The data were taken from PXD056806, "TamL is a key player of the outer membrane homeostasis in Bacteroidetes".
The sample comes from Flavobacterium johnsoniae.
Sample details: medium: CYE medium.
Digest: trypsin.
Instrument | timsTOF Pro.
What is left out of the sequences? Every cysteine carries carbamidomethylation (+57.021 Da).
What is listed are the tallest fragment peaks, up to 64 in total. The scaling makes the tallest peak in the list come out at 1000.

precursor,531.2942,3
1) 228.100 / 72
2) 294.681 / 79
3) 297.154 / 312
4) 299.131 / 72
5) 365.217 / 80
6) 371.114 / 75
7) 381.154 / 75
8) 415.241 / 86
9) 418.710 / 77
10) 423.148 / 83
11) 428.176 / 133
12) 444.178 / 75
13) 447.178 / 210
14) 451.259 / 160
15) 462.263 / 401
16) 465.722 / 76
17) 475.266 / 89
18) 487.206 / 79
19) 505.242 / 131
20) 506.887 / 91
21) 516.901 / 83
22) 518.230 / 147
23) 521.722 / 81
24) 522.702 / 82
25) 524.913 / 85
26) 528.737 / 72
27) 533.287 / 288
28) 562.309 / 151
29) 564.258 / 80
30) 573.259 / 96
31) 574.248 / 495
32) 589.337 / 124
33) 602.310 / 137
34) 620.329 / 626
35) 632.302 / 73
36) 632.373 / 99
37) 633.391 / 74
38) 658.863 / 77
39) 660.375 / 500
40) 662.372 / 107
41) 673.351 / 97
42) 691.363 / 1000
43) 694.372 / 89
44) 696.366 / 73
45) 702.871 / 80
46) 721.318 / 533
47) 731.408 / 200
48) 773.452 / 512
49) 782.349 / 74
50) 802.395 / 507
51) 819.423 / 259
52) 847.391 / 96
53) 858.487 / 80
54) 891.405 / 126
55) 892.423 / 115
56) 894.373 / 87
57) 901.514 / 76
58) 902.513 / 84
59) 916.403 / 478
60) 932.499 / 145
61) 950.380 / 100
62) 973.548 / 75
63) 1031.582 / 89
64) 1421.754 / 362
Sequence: AVDKFVIQASASEVK, probability 99%
Modified residues: none | Formula: C71H118N18O23 | Theoretical neutral mass: 1590.8617 Da | Mass error: -0.6 ppm | Explained intensity: 48% | Bond coverage: 8 of 14 | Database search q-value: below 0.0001 | From protein: Transporter, CPA2 family (SAMN05444388_102239, A0A1M5ITT9) | Taxon: Flavobacterium johnsoniae
Marked peaks: y4+ = 462.263, y5+ +A = 533.287, y6+ +S = 620.329, y7+ +A = 691.363, y8+ +Q = 819.423, y9+ +I = 932.499, y10+ +V = 1031.582, y13+ +DKF = 1421.754, b6+ = 660.375, b7+ +I = 773.452, b8+ +Q = 901.514, b8++ = 451.259, y6-H2O+ = 602.310, y7-H2O+ = 673.351, y8-NH3+ = 802.395, y13-NH3++ = 702.871, a6+ = 632.373, b8+ isotope = 902.513